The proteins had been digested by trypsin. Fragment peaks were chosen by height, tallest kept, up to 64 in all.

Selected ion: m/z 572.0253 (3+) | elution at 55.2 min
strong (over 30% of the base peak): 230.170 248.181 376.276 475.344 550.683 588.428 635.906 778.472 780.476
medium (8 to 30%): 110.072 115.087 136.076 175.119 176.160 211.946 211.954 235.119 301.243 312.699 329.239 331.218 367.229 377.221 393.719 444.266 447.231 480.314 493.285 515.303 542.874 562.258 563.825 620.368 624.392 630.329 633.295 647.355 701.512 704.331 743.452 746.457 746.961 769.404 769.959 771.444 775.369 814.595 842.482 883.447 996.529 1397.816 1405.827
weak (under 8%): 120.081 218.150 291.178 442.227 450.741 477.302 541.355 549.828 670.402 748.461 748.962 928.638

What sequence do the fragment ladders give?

Precursor m/z 572.0253 at 3+ works out to 1713.054 Da neutral mass.

The y-ion series, read from the C-terminus, with a start of 19.018 (water plus a proton):
y1 376.276: +357.258 = K(+229.16)
y2 475.344: +99.068 = V
y3 588.428: +113.084 = L/I
y4 701.512: +113.084 = L/I
y5 814.595: +113.083 = L/I
y6 928.638: +114.043 = N
From: last y ion; to: whole peptide (MH+); difference: 785.42 = residues not identified by this step

b ladder as read from the N-terminus, with a proton (1.007) as the base:
b1 329.239: +328.232 = V with the terminal +229.16
b2 444.266: +115.027 = D
b3 515.303: +71.037 = A
b4 630.329: +115.026 = D

b 630.329 plus y 928.638 differs from the neutral mass plus two protons by 156.10 = R

The match is the peptide [TMT6plex]-VDADRNLLLVK[TMT6plex]. Its calculated mass is 1713.055 Da. The steps do not tell L from I, so the letters chosen there are not shown by the ladders.

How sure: high
Fragment annotation: whole tag (230.17); a1+ (301.24); b1+ (329.24); y1+ (376.28); b5++ (393.72); b6-NH3++ (442.23); b2+ (444.27); b6++ (450.74); y2+ (475.34); b3+ (515.30); y7++ (542.87); b8++ (563.83); y3+ (588.43); b9++ (620.37); b4+ (630.33); y9++ (635.91); y4+ (701.51); b5-NH3+ (769.40); y5+ (814.60); b6-NH3+ (883.45); y6+ (928.64); b7-NH3+ (996.53)
Looks chimeric with: [TMT6plex]-TPLTEAVAAADSQGR (3+), giving y1+ (175.12); y4+ (447.23); b3+ (541.36); y5+ (562.26); y6+ (633.30); y7+ (704.33); b5+ (771.44); y8+ (775.37); b6+ (842.48)